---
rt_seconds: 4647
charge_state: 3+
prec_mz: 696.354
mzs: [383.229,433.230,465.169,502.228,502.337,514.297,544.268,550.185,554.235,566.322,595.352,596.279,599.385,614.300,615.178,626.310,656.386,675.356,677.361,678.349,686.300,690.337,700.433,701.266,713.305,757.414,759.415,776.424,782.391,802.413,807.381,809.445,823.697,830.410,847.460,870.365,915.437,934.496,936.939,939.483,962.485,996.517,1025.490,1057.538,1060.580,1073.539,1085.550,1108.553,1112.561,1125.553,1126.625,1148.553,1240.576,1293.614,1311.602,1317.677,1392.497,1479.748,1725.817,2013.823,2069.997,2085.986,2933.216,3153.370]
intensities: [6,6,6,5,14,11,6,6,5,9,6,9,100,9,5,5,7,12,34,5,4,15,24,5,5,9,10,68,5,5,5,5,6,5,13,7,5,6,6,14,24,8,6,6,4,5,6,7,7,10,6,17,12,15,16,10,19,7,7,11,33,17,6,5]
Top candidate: KGNTLYVYGEDM(+15.99)TPTLLR
Confidence in the match: 99%
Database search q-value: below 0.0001
Source protein: Negative elongation factor E (NELFE, P18615)
Organism: Homo sapiens
Observed mass: 2086.040 Da
Residues whose order the peaks leave open: K1-L5, T15-R18
Assigned peaks: y4+ (502.337), b5+ (514.297), y5+ (599.385), b6+ (677.361), p-H2O+++ (690.337), y6+ (700.433), b7-NH3+ (759.415), b7+ (776.424), y7+ (847.460), b8+ (939.483), y8+ (962.485), b9+ (996.517), y9-H2O+ (1073.539), b10+ (1125.553), y10+ (1148.553), b11+ (1240.576), y11-H2O+ (1293.614), y11+ (1311.602)

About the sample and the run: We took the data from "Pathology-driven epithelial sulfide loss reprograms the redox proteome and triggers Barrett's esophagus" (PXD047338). Taxonomy: Homo sapiens. Experimental condition: material: esophageal biopsy. The enzyme used for digestion was trypsin. Recorded on timsTOF Pro 2.